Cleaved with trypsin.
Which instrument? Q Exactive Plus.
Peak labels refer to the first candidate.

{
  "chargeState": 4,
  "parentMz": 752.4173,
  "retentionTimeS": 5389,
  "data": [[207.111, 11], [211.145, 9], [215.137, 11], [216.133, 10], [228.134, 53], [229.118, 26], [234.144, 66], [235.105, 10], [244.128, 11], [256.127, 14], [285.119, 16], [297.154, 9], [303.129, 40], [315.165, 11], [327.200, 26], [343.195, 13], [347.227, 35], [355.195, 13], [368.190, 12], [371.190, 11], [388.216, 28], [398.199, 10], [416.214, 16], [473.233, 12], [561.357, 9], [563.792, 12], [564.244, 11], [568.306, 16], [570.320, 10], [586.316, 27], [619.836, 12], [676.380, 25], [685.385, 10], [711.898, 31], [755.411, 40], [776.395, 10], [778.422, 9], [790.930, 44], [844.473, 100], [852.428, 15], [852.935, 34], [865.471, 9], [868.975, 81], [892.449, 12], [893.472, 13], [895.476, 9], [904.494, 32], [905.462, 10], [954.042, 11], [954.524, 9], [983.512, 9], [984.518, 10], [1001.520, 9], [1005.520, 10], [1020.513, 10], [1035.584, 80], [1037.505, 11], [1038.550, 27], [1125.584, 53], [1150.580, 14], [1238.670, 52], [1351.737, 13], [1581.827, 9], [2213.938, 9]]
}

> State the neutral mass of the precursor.
3005.640 Da; that is (m/z − 1.00728) times 4.

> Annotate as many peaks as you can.
234.144 y2 +SK, 347.227 y3 +L, 561.357 y5 +TL, 676.380 y6 +D, 844.473 y8 +PA, 1038.550 y9 +H(+57.02), 1125.584 y10 +S, 1238.670 y11 +I, 619.836 y11++, 1351.737 y12 +I, 711.898 y13++ +A, 755.411 y14++ +S, 790.930 y15++ +A, 868.975 y17++ +GV, 904.494 y18++ +A, 303.129 b3 +STN, 416.214 b4 +I, 473.233 b5 +G, 586.316 b6 +I, 1001.520 b11, 216.133 y2-H2O, 285.119 b3-H2O, 398.199 b4-H2O, 568.306 b6-H2O, 983.512 b11-H2O, 388.216 a4, 215.137 int. TL, 228.134 int. NI, 244.128 int. SGV, 315.165 int. ASGV, 327.200 int. GVVA, 343.195 int. SGVV, 984.518 b11-H2O 13C

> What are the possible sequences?
STNIGISLASGVVAGVASAIISH(+57.02)PADTLLSK
How sure: 0.90

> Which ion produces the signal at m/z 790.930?
Peak m/z 790.930 -> y15++: the last 15 residues (ASAIISHPADTLLSK), charge 2+.

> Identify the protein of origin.
Mitochondrial phosphate carrier protein (PTTT1_LOCUS47326, A0A8J9SF90), residues 161 to 191.